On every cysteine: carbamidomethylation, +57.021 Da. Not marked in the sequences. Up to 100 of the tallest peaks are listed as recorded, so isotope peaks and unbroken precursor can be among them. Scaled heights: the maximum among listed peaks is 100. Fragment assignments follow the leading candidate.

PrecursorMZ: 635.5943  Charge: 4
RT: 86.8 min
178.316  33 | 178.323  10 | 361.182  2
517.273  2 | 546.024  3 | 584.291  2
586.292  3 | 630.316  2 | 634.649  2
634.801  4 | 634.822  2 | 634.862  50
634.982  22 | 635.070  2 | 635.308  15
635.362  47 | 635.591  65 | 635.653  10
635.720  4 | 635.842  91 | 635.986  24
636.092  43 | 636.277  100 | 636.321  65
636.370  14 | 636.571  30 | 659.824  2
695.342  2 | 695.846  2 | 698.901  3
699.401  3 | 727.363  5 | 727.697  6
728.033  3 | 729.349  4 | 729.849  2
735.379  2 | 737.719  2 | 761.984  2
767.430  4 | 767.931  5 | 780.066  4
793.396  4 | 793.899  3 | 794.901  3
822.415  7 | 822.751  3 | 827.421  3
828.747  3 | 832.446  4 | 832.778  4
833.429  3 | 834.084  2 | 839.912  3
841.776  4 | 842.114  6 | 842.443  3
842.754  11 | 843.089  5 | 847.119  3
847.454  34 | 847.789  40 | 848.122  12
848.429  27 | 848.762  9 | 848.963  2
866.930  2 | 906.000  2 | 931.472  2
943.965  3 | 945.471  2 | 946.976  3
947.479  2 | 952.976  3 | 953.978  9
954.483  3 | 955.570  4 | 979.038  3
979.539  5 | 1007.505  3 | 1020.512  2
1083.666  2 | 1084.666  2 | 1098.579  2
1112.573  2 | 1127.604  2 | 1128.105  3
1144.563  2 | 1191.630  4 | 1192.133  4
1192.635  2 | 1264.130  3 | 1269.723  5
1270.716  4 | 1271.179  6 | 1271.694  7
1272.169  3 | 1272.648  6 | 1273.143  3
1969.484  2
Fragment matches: 737.719 y18³⁺, 584.291 z5, 1007.505 z8 +YIF, 1144.563 z9 +H, 729.349 z12²⁺ +EPS, 793.396 z13²⁺ +K, 866.930 z14²⁺ +F, 955.570 c8, 1083.666 c9 +K, 698.901 c12²⁺ +EPS, 767.430 c13²⁺ +H, 848.963 c14²⁺ +Y, 979.038 c16²⁺ +IF, 1127.604 c19²⁺ +APE, 1191.630 c20²⁺ +Q, 635.591 precursor⁴⁺, 847.119 precursor³⁺, 635.842 precursor⁴⁺ M+1, 636.092 precursor⁴⁺ M+2, 699.401 c12²⁺ M+1, 729.849 z12²⁺ M+1, 767.931 c13²⁺ M+1, 793.899 z13²⁺ M+1, 979.539 c16²⁺ M+1, 1084.666 c9 M+1, 1128.105 c19²⁺ M+1, 1192.133 c20²⁺ M+1, 1192.635 c20²⁺ M+2
Best candidate: LSQIVIHFKEPSHYIFAPEQR
Estimated probability: 0.99
Modifications: none | Chemical formula: C119H179N31O31 | Precursor mass error: +3.8 ppm | Share of listed intensity explained: 27% | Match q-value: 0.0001

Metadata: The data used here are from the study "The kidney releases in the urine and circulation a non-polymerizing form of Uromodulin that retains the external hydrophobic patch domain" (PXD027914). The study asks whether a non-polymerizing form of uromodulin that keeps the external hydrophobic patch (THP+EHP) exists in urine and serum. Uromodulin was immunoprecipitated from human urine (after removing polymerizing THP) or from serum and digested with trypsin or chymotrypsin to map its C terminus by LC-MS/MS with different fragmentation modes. Conditions of this sample: organism: Homo sapiens; method: Orbitrap Fusion Lumos, trypsin digest, EThcD. The proteins underwent trypsin digestion. For these spectra the fragmentation method was EThcD.